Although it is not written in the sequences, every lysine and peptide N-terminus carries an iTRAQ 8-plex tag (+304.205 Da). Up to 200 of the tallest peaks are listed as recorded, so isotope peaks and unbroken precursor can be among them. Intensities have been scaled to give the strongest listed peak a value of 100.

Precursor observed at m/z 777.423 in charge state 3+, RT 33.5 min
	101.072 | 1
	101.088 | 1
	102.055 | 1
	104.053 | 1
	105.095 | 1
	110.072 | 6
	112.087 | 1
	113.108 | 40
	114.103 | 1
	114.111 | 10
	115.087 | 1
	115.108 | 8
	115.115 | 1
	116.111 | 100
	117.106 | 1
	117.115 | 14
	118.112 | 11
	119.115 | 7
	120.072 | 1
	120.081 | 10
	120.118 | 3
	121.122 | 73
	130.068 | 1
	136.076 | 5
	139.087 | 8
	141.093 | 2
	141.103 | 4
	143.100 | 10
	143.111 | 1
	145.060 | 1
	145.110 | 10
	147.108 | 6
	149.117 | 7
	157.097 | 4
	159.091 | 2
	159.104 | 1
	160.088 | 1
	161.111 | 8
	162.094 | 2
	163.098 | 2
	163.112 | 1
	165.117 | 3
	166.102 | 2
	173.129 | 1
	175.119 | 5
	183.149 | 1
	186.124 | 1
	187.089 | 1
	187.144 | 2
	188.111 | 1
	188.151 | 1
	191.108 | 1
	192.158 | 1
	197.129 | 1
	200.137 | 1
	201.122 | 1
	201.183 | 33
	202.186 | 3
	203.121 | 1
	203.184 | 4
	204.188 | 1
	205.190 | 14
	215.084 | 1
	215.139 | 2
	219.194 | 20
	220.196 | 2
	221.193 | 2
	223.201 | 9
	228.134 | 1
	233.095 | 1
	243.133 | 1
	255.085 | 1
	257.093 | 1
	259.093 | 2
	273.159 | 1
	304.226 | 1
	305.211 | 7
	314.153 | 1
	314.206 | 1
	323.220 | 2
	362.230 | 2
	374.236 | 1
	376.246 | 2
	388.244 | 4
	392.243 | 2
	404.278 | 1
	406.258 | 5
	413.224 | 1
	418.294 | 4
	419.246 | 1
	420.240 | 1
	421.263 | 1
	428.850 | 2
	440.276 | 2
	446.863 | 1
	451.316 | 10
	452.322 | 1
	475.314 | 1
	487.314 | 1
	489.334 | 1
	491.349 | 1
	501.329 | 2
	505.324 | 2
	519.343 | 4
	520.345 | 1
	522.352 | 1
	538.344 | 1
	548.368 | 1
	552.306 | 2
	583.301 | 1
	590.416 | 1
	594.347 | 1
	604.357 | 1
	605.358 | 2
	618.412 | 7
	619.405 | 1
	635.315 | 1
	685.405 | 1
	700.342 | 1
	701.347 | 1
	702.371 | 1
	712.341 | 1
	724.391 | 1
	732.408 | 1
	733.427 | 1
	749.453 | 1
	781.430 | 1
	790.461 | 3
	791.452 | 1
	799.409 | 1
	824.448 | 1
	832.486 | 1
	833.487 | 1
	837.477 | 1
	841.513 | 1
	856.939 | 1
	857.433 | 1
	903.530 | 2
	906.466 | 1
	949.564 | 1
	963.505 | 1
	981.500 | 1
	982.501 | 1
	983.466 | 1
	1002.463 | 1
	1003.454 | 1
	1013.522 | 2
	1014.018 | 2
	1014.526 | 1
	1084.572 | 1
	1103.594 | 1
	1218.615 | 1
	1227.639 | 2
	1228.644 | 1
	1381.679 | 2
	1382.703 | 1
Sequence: TLVMTVYDFDRFSK, probability 99%
Calculated monoisotopic mass: 2329.2602 Da; Matched intensity: 55%; Bond coverage: 11 of 13
Annotated peaks: 104.053 -> immonium M, 112.087 -> immonium R-NH3, 113.108 -> tag reporter, 114.103 -> tag reporter, 114.111 -> tag reporter, 115.108 -> tag reporter, 115.115 -> tag reporter, 116.111 -> tag reporter, 117.106 -> tag reporter, 117.115 -> tag reporter, 118.112 -> tag reporter, 119.115 -> tag reporter, 120.118 -> tag reporter, 121.122 -> tag reporter, 136.076 -> immonium Y, 305.211 -> cleaved tag, 406.258 -> b1, 421.263 -> y4²⁺, 451.316 -> y1, 452.322 -> y1 13C, 491.349 -> a2, 501.329 -> b2-H2O, 519.343 -> b2, 520.345 -> b2 13C, 538.344 -> y2, 552.306 -> y6²⁺, 590.416 -> a3, 618.412 -> b3, 685.405 -> y3, 749.453 -> b4, 832.486 -> b5-H2O, 833.487 -> b5-H2O 13C, 841.513 -> y4, 856.939 -> y11²⁺, 857.433 -> y11²⁺ 13C, 906.466 -> y12²⁺, 949.564 -> b6, 1103.594 -> y6, 1218.615 -> y7, 1227.639 -> b8, 1228.644 -> b8 13C, 1381.679 -> y8

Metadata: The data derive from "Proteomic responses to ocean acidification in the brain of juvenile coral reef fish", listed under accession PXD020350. Sample: Acanthochromis polyacanthus. Recorded for this sample: material: whole brain; time: juvenile, 5 weeks old; extract: protein, tryptic peptides, SCX fractionated; mixed channels: control and elevated CO2 (short-term, long-term, inter-generational) for sensitive and tolerant parental phenotypes. Digestion was done with trypsin. The mass spectrometer was Q Exactive HF.